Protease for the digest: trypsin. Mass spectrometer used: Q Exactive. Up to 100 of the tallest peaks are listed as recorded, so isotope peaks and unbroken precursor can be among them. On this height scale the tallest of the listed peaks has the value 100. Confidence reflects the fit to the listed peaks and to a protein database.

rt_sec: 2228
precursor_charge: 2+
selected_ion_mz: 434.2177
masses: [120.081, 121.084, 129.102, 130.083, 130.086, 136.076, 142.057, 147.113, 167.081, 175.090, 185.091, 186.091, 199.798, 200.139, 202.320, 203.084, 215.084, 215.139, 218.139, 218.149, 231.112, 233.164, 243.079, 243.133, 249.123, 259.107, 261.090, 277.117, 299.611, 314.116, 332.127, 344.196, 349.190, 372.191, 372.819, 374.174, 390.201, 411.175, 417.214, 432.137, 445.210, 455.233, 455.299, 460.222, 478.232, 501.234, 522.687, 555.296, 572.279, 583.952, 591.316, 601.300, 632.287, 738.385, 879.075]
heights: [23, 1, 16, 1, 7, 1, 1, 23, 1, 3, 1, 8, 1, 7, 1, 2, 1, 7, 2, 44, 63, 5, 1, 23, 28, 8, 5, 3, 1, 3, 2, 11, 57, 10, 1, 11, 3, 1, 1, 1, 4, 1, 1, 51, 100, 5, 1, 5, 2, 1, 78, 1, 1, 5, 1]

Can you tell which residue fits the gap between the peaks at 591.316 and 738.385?
The interval measures 147.069 and matches phenylalanine (F), residue mass 147.068.

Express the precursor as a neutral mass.
866.421 Da, where the mass equals 2 times (m/z − 1.00728).

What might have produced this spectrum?
EFIEMAK
Probability correct: 0.99
Could also be: n/a

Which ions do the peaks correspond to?
120.081 -> immonium F; 121.084 -> immonium F isotope; 129.102 -> y1-H2O+; 130.086 -> y1-NH3+; 147.113 -> y1+; 175.090 -> int MA-CO; 200.139 -> y2-H2O+; 203.084 -> int MA; 215.139 -> int IE-CO; 218.149 -> y2+; 243.079 -> int EM-H2O; 243.133 -> int IE; 249.123 -> a2+; 259.107 -> b2-H2O+; 261.090 -> int EM; 277.117 -> b2+; 314.116 -> int EMA-H2O; 332.127 -> int EMA; 349.190 -> y3+; 372.191 -> b3-H2O+; 374.174 -> int IEM; 390.201 -> b3+; 445.210 -> int IEMA; 460.222 -> y4-H2O+; 478.232 -> y4+; 501.234 -> b4-H2O+; 591.316 -> y5+; 738.385 -> y6+

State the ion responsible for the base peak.
The ion observed at m/z 478.232 is y4+. It represents the last 4 residues (EMAK), charge 1+.

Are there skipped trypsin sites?
No, none.

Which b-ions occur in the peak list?
b2 and b3.

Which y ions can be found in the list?
y1, y2, y3, y4, y5 and y6.